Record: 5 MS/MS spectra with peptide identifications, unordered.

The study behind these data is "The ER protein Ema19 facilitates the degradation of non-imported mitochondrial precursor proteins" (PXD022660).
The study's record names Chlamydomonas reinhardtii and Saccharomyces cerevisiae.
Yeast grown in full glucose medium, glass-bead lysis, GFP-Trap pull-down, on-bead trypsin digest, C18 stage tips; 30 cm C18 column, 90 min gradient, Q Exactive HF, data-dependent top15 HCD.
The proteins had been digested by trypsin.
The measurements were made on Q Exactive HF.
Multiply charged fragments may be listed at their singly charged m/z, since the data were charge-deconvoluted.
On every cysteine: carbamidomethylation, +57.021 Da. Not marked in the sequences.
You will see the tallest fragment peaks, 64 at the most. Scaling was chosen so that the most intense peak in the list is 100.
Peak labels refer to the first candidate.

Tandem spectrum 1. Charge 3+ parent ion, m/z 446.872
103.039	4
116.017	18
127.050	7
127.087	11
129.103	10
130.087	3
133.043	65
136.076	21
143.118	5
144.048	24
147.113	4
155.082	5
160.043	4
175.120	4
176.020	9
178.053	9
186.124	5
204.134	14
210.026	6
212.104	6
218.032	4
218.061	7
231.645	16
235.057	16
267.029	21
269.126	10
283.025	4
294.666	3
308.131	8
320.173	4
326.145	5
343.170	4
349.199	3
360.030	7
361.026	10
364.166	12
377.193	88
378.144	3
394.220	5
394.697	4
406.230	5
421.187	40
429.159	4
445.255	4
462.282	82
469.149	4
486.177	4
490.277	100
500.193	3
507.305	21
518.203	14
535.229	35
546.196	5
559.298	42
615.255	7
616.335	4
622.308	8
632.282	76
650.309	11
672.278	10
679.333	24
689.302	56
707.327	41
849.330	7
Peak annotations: y1 (147.11), y2 (204.13), y3 (364.17), y4 (421.19), y5 (535.23), y6 (632.28), y7 (689.30), y8 (849.33), b2 (320.17), b3 (377.19), b4 (490.28), b5 (650.31), b6 (707.33), y1-H2O (129.10), y1-NH3 (130.09), y2-H2O (186.12), y5-NH3 (518.20), y6-NH3 (615.26), y6-NH3²⁺ (308.13), y7-NH3 (672.28), a3 (349.20), a4 (462.28), a6 (679.33), internal GP-CO (127.09), internal GP (155.08), internal PN (212.10), internal CG (218.06), internal GPN (269.13), internal GPNG (326.15), internal CGPN (429.16), internal PNGCG (486.18), immonium C(cam) (133.04), immonium Y (136.08)
Best hit: RYGICGPNGCGK
Probability correct: 0.99

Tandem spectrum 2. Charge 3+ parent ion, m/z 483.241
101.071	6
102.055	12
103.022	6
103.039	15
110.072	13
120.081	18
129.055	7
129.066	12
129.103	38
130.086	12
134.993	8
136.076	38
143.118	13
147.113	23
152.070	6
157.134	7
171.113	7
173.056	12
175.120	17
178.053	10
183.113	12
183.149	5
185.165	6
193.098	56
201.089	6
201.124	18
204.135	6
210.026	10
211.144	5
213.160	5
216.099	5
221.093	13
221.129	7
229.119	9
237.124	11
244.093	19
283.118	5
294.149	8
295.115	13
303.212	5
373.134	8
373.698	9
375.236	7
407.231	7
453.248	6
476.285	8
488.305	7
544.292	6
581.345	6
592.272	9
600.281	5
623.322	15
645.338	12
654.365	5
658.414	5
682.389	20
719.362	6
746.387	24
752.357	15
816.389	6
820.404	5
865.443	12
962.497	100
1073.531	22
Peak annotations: y1 (147.11), y5 (623.32), y6 (752.36), y7 (865.44), y8 (962.50), b2 (229.12), y1-H2O (129.10), y1-NH3 (130.09), y9-H2O (1073.53), a2 (201.12), internal DGA (244.09), internal DGAE (373.13), immonium E (102.06)
Best hit: LDGAEPLECTSKK
Probability correct: 0.99

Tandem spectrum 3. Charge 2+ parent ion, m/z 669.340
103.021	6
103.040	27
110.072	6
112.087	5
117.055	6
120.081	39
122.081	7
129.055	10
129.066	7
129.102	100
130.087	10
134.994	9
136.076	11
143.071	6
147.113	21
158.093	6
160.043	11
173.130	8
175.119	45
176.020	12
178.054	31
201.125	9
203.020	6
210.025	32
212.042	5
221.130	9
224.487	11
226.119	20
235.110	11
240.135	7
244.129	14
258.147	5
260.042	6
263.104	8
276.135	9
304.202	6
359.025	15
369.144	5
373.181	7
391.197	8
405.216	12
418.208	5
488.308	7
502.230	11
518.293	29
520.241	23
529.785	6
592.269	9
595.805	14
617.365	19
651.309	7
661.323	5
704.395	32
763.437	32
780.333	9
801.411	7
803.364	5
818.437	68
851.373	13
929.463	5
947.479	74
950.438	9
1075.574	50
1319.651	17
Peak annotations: y1 (175.12), y4 (518.29), y5 (617.37), y6 (704.40), y7 (818.44), y8 (947.48), y9 (1075.57), y10²⁺ (595.81), b2 (263.10), b3 (391.20), b4 (520.24), y1-NH3 (158.09), y7-NH3 (801.41), y8-H2O (929.46), b4-H2O (502.23), b7-NH3 (803.36), a2 (235.11), internal KE-H2O (240.14), internal DK (244.13), internal KE (258.15), immonium R-NH3 (112.09), immonium F (120.08)
Best hit: FDKENSVLTER
Probability correct: 0.99

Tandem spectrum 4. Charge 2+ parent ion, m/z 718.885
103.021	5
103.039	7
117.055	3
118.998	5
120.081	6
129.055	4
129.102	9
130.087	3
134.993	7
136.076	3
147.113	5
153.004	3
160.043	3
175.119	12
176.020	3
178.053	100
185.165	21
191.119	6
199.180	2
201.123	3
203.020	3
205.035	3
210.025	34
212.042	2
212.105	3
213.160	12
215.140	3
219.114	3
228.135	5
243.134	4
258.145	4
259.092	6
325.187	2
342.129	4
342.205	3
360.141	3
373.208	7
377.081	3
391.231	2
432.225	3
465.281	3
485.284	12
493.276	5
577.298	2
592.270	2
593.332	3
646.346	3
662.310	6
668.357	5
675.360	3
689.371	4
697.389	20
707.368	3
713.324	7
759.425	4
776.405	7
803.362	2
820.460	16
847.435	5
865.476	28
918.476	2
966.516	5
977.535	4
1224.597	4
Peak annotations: y1 (147.11), y3 (373.21), y6 (697.39), y8 (865.48), y9 (966.52), y11 (1224.60), b2 (213.16), b3 (342.21), y1-H2O (129.10), y1-NH3 (130.09), y2-H2O (258.15), a2 (185.17), internal PNL (325.19), internal EET-H2O (342.13), internal EET (360.14), internal PAPNL (493.28)
Best hit: VIEETPAPNLPEK
Probability correct: 0.99

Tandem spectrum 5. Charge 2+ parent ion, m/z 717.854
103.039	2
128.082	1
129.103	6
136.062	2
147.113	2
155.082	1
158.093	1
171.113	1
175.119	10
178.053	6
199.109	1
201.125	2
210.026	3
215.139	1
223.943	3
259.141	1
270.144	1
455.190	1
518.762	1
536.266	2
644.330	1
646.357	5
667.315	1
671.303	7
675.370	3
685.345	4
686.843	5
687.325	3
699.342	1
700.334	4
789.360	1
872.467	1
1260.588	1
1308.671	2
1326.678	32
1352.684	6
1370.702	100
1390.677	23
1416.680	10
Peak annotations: y1 (175.12), y6 (646.36), y9²⁺ (518.76), b2 (199.11), b3 (270.14), b7 (789.36), b12 (1260.59), y1-NH3 (158.09), y2-NH3 (259.14), y8-NH3 (872.47), a2 (171.11)
Best hit: TPAEM[Oxidation]SRPATTTR
Probability correct: 0.90